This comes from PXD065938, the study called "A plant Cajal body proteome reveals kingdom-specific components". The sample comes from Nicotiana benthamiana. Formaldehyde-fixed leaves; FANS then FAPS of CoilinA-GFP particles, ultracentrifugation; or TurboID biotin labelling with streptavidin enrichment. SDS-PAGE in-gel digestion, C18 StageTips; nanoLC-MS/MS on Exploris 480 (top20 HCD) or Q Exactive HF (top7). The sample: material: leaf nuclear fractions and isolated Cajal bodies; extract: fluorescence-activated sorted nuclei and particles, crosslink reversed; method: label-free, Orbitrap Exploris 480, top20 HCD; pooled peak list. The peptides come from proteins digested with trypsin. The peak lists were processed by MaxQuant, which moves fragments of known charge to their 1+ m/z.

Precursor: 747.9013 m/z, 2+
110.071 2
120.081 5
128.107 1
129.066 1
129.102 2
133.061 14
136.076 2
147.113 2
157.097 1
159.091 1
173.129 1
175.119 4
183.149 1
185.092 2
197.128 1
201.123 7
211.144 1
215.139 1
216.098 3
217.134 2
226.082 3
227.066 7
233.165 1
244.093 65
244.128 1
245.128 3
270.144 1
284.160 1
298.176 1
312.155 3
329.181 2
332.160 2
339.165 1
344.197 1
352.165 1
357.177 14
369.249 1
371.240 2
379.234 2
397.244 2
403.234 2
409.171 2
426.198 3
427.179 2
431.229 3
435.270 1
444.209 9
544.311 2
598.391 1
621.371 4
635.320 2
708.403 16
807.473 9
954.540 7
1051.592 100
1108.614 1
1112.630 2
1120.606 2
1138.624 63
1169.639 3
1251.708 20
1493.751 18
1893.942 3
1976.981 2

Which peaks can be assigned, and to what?
120.081 imm(F), 157.097 int. SP-CO, 173.129 int. IS-CO, 175.119 y_1, 185.092 int. SP, 201.123 int. IS, 216.098 a_2, 217.134 int. PF-CO, 226.082 b_2-H2O, 227.066 b_2-NH3, 244.093 b_2, 245.128 int. PF, 298.176 int. ISP, 329.181 a_3, 332.160 int. SPF, 339.165 b_3-H2O, 344.197 int. PFV, 357.177 b_3, 426.198 b_4-H2O, 427.179 b_4-NH3, 431.229 int. SPFV, 435.270 y_3, 444.209 b_4, 621.371 y_5, 708.403 y_6, 807.473 y_7, 954.540 y_8, 1051.592 y_9, 1120.606 y_10-H2O, 1138.624 y_10, 1251.708 y_11

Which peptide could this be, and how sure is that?
DQISPFVSSVFLR [0.99]

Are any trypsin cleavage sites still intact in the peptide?
No site was missed.

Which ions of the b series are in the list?
b2, b3 and b4.

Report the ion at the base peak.
At m/z 1051.592: y_9, corresponding to the last 9 residues (PFVSSVFLR), charge 1+.